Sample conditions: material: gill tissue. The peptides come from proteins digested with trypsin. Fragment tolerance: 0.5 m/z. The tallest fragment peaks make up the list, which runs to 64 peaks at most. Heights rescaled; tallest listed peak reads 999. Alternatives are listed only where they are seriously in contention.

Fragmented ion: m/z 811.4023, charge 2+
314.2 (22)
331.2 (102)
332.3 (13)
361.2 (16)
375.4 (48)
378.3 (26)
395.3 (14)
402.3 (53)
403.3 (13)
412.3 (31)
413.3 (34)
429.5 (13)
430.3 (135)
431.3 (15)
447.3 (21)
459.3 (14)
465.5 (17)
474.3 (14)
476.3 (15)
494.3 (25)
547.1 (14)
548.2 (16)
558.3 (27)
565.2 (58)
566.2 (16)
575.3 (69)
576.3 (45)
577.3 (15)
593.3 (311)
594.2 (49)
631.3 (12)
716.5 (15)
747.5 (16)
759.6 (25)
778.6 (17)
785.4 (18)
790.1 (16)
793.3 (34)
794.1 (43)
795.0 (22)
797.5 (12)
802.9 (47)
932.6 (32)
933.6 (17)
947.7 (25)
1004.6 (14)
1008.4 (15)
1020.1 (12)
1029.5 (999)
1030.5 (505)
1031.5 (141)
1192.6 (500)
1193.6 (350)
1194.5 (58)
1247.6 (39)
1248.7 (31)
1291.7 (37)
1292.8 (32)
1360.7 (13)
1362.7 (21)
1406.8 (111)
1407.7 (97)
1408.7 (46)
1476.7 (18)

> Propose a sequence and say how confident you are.
1. SQDVYPSEELVLDK | 99%

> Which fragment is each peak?
- 375.4: y3+
- 474.3: y4+
- 716.5: y6+
- 932.6: y8+
- 1029.5: y9+
- 1192.6: y10+
- 1291.7: y11+
- 1406.8: y12+
- 331.2: b3+
- 430.3: b4+
- 593.3: b5+
- 1247.6: b11+
- 1360.7: b12+
- 314.2: b3-NH3+
- 412.3: b4-H2O+
- 413.3: b4-NH3+
- 575.3: b5-H2O+
- 402.3: a4+
- 565.2: a5+
- 431.3: b4+ isotope
- 594.2: b5+ isotope
- 933.6: y8+ isotope
- 1030.5: y9+ isotope
- 1193.6: y10+ isotope
- 1248.7: b11+ isotope
- 1292.8: y11+ isotope
- 1407.7: y12+ isotope

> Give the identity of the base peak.
The ion at m/z 1029.5 is y9+, corresponding to the last 9 residues (PSEELVLDK), charge 1+.